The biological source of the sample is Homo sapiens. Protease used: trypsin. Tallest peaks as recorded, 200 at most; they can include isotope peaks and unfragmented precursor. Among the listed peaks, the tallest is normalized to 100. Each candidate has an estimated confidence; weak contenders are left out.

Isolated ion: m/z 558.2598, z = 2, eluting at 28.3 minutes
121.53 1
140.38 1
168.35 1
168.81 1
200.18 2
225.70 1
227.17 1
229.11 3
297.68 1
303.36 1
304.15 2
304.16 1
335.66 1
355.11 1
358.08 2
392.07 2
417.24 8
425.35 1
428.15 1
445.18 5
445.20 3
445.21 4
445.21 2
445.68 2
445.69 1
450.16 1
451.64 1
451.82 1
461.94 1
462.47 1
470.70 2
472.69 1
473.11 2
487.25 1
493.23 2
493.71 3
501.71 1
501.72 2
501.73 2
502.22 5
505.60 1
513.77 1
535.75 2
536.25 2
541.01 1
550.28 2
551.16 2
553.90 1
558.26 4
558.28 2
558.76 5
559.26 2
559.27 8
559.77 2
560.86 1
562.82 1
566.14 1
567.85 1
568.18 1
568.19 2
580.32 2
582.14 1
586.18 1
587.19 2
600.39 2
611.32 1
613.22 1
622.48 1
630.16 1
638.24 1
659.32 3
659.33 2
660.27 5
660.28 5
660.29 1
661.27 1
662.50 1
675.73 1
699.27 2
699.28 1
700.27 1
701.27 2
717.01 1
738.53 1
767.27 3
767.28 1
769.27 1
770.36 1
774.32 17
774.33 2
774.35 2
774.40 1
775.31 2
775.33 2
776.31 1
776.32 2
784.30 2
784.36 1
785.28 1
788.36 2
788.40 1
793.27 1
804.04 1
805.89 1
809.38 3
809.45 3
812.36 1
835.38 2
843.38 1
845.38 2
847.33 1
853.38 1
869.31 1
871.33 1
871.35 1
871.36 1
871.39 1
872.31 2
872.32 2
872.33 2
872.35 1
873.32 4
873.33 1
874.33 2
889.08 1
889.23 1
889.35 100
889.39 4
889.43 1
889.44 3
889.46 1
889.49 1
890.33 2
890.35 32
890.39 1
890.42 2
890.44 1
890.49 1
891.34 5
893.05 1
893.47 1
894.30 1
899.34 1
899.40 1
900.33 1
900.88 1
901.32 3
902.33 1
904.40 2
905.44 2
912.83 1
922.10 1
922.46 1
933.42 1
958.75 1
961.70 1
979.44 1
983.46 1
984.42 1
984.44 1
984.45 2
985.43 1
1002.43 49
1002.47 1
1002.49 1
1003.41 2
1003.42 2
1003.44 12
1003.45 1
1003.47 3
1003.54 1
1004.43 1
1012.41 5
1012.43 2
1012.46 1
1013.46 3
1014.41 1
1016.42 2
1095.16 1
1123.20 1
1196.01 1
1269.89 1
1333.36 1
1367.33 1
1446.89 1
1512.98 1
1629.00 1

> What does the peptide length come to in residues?
Peptide length = 8 residues.

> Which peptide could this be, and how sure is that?
ILDNY(+79.97)IER
Conf.: 99%

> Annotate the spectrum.
b2 at 227.17; y2 at 304.16; int(NY(+79.97)) at 358.08; y3 at 417.24; y6^2+ at 445.18; int(DNY(+79.97)) at 473.11; y7^2+ at 501.72; p^2+ at 558.26; p^2+ isotope at 558.76; p^2+ 2nd isotope at 559.26; p^2+ 3rd isotope at 559.77; y4 at 660.28; b5 at 699.28; y5 at 774.32; a6 at 784.36; b6 at 812.36; y6-H2O at 871.33; y6-NH3 at 872.32; y6 at 889.35; y7-H2O at 984.42; y7 at 1002.43

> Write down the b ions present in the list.
b2, b5 and b6.

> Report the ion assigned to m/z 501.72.
m/z 501.72 is identified as y7^2+, representing the last 7 residues (LDNYIER), charge 2+.